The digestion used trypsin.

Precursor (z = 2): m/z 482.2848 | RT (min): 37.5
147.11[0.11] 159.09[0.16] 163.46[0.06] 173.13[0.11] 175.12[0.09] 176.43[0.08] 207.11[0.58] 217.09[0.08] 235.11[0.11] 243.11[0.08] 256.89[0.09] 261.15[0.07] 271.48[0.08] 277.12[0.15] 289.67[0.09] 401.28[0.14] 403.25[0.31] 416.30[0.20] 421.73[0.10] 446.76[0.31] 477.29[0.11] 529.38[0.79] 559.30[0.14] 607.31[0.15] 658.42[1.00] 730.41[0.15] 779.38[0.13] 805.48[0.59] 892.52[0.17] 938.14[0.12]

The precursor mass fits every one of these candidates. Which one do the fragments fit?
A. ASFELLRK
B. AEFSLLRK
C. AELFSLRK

A (ASFELLRK).

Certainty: 0.99
Ion assignments: y1 at 147.11, internal-SF-CO at 207.11, internal-SF at 235.11, internal-FE at 277.12, y6++ at 403.25, y3 at 416.30, y7++ at 446.76, y4 at 529.38, y5 at 658.42, y6 at 805.48, y7 at 892.52